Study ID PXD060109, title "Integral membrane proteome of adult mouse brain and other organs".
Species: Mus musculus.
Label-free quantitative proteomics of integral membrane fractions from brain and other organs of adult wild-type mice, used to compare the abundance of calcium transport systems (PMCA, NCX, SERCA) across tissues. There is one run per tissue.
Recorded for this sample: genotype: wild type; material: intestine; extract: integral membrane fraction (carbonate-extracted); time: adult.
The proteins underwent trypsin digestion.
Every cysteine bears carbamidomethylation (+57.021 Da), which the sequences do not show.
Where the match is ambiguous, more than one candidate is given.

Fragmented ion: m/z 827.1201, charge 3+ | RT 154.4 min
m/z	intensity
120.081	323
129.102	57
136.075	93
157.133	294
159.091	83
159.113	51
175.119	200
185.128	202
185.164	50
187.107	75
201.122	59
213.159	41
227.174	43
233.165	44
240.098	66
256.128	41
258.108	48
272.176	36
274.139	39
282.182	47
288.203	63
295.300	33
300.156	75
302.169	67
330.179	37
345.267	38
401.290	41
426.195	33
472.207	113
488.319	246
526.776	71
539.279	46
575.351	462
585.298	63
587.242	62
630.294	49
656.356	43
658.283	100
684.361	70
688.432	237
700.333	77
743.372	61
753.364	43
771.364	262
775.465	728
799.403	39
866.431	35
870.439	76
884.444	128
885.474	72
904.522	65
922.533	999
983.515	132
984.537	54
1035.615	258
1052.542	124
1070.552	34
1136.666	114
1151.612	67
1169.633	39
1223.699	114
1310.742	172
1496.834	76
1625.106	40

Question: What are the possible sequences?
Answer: {"ALDGDWLLVSVSSTLFSLSSLLR": "99%"}

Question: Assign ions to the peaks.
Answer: y1 175.119, y2 288.203, y3 401.290, y4 488.319, y5 575.351, y6 688.432, y7 775.465, y8 922.533, y9 1035.615, y10 1136.666, y11 1223.699, y12 1310.742, y14 1496.834, b2 185.128, b3 300.156, b5 472.207, b6 658.283, b7 771.364, b8 884.444, b9 983.515, b10 1070.552, b11 1169.633, y8-H2O 904.522, b7-H2O 753.364, b8-H2O 866.431, b10-H2O 1052.542, b11-H2O 1151.612, a2 157.133, a7 743.372, internal VS-CO 159.113, internal LV-CO 185.164, internal VS 187.107, internal SL 201.122, internal LV 213.159, internal LL 227.174, internal SVS-H2O 256.128, internal SVS 274.139, internal STL 302.169, Imm-F 120.081, Imm-W 159.091